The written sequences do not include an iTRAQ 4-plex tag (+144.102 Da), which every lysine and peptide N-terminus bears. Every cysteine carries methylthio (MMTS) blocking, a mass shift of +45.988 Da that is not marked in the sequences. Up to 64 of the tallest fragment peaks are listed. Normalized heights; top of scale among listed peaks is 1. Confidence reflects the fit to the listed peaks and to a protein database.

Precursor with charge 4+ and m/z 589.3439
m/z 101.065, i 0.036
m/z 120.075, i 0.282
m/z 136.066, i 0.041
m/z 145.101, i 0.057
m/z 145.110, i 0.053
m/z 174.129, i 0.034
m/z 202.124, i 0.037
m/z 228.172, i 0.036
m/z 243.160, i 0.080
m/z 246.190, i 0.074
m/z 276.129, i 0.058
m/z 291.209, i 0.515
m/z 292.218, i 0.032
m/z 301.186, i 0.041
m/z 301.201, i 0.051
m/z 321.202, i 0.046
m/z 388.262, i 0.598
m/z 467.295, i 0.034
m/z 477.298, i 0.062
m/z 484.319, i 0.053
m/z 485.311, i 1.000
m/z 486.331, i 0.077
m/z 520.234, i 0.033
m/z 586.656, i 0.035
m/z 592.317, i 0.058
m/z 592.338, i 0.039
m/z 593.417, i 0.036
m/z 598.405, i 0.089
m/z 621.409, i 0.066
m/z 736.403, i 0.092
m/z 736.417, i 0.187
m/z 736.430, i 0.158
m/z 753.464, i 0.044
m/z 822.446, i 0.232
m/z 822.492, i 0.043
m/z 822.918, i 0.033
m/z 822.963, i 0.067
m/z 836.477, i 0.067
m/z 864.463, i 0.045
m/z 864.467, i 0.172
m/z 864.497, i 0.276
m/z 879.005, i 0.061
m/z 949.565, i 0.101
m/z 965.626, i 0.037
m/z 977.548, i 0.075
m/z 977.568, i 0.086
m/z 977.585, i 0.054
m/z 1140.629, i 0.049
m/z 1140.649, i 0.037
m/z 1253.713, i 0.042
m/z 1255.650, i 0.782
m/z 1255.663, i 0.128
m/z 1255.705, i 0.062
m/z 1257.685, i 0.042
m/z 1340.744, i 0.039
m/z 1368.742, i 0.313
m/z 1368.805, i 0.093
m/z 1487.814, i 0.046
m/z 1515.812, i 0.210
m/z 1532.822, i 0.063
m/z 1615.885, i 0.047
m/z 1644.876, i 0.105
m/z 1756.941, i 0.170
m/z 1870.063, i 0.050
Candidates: {"GFKDQIYDIFQLLPPK": "99%"}
PTMs: only the fixed ones; Calculated mass: 2353.3411 Da; Bonds covered: 11 of 15; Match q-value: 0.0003; Neutral mass: 2353.346 Da
What each peak is:
  145.110 tag ion
  243.160 y3++
  321.202 a2
  388.262 y2
  485.311 y3
  598.405 y4
  736.417 b4
  822.446 b11++
  864.467 b5
  949.565 a6
  977.568 b6
  1140.629 b7
  1255.650 b8
  1340.744 a9
  1368.742 b9
  1487.814 a10
  1515.812 b10
  1756.941 b12
  1870.063 b13

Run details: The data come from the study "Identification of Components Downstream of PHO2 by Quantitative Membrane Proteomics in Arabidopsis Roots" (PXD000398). Source species: Arabidopsis thaliana. The study searched for proteins downstream of the ubiquitin-conjugating enzyme PHO2 in Arabidopsis roots. It used iTRAQ-labelled quantitative membrane proteomics, comparing wild type and the pho2 mutant under two phosphate growth conditions, with SCX-fractionated replicate sets. Recorded for this sample: material: root; fraction: SCX fraction 48. The protein sample was treated with trypsin for digestion. MS used: TripleTOF 5600.